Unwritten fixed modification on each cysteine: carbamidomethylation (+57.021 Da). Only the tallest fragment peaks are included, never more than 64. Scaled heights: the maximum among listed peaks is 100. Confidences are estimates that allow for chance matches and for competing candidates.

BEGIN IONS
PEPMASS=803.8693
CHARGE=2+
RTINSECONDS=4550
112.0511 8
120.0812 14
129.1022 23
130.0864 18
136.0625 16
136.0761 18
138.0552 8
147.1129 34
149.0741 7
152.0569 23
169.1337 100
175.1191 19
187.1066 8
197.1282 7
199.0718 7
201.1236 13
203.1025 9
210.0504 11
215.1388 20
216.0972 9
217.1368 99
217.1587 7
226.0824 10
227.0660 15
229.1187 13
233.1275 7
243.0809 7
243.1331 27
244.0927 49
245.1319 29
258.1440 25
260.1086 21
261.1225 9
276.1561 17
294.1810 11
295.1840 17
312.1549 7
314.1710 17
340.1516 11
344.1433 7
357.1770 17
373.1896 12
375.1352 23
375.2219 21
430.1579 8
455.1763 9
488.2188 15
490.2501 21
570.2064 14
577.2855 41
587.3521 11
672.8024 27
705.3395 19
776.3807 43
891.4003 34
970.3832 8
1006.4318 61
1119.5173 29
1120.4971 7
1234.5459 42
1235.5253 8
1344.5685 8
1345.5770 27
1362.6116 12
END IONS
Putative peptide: LMQDLDDAQSDVEK (prob. 0.99)
Modified residues: none | Precursor mass error: +3.0 ppm | Bond coverage: 12 of 13 | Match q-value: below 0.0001 | Protein's organism: Caenorhabditis elegans | Observed mass: 1605.724 Da | Residues the ladder does not order: L1-M2
Identified fragments:
147.1129 y1 +K
276.1561 y2 +E
375.2219 y3 +V
490.2501 y4 +D
577.2855 y5 +S
705.3395 y6 +Q
776.3807 y7 +A
891.4003 y8 +D
1006.4318 y9 +D
1119.5173 y10 +L
1234.5459 y11 +D
1362.6116 y12 +Q
245.1319 b2 +LM
373.1896 b3 +Q
488.2188 b4 +D
129.1022 y1-H2O
130.0864 y1-NH3
258.1440 y2-H2O
1345.5770 y12-NH3
672.8024 y12-H2O²⁺
217.1368 a2
201.1236 internal DL-CO
216.0972 internal QS
229.1187 internal DL
244.0927 internal QD
260.1086 internal MQ
344.1433 internal DLD
357.1770 internal QDL
375.1352 internal MQD
430.1579 internal DDAQ

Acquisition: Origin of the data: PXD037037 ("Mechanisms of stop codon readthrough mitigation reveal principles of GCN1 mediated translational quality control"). Organisms in this study: Caenorhabditis elegans and Homo sapiens. Protein cleavage by trypsin. The fragmentation method was HCD, and the measurements were made on Q Exactive HF.